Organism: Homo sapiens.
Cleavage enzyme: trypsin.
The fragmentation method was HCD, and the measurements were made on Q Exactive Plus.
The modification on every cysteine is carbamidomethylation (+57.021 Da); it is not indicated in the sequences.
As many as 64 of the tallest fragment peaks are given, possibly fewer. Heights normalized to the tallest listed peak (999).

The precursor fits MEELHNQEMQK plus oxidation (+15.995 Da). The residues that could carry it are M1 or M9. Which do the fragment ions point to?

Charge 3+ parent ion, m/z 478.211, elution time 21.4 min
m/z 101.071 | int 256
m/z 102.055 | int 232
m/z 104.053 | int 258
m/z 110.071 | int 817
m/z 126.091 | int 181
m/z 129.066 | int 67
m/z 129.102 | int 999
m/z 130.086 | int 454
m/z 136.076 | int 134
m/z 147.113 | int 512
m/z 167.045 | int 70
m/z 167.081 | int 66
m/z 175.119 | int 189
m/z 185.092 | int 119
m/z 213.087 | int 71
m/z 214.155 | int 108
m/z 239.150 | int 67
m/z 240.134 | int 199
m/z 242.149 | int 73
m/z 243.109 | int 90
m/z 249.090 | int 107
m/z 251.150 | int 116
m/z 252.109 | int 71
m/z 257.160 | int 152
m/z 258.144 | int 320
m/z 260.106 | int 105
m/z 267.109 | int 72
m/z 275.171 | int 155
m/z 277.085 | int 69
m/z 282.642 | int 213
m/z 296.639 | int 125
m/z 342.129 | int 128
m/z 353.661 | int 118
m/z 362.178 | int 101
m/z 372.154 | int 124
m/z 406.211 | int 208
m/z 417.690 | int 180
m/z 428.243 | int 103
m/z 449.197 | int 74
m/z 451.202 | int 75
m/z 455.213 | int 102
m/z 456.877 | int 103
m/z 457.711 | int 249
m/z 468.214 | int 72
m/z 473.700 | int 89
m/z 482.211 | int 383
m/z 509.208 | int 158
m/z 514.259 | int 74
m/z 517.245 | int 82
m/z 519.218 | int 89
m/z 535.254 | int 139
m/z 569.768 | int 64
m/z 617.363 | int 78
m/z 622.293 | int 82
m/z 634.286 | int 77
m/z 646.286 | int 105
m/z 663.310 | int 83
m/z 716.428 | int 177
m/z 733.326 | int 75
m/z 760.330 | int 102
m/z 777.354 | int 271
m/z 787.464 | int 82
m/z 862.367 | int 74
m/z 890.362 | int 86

Site: M1. Peptide: M[+15.9949]EELHNQEMQK. ion(s): y(3) at 406.211, y(7)^2+ at 457.711 and y(6) at 777.354 | fits: M1 | does not fit: M9.

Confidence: 99%
Identified fragments: {"101.071": "imm(Q)", "102.055": "imm(E)", "104.053": "imm(M)", "110.071": "imm(H)", "129.102": "y(1)-H2O", "130.086": "y(1)-NH3", "147.113": "y(1)", "213.087": "b(2)-CH4SO", "243.109": "internal NQ", "249.090": "a(2)", "251.150": "internal LH", "252.109": "internal HN", "257.160": "y(2)-H2O", "258.144": "y(2)-NH3", "260.106": "internal MQ", "275.171": "y(2)", "277.085": "b(2)", "342.129": "b(3)-CH4SO", "372.154": "internal NQE", "406.211": "y(3)", "449.197": "y(7)-NH3^2+", "455.213": "b(4)-CH4SO", "456.877": "parent-CH4SO^3+", "457.711": "y(7)^2+", "509.208": "internal HNQE", "517.245": "y(4)-H2O", "535.254": "y(4)", "569.768": "y(9)-H2O^2+", "634.286": "y(10)-H2O^2+", "646.286": "y(5)-NH3", "663.310": "y(5)", "760.330": "y(6)-NH3", "777.354": "y(6)"}